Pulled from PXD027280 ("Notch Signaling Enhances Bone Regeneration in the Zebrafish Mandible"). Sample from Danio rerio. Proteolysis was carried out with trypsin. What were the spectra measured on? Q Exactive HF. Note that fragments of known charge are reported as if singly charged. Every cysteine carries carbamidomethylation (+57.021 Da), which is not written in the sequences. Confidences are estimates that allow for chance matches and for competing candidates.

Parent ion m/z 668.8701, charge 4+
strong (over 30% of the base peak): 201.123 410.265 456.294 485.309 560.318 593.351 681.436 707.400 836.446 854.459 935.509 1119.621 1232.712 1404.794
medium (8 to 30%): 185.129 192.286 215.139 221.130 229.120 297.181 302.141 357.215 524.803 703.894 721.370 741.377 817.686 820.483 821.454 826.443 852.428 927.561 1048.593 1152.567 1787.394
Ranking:
* SPLNLESLLDSVTALALDLNHPALR (fairly high)
Chemical formula: C118H198N32O38 | Theoretical neutral mass: 2671.4545 Da | Precursor error: -1.2 ppm | Explained intensity: 67% | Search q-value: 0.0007 | Measured neutral mass: 2671.451 Da | Order not fixed by the main ion series: S1-S7, L9-V12, T13-A14, P22-R25
Peak annotations:
185.129	int. AL
201.123	int. SL
229.120	int. LD
297.181	y5++
357.215	int. TALA
456.294	y4
524.803	y9++
560.318	y10++
593.351	y5
707.400	y6
741.377	b7
820.483	y7
836.446	b8-H2O
854.459	b8
935.509	y8
1048.593	y9
1119.621	y10
1152.567	b11-NH3
1232.712	y11
1404.794	y13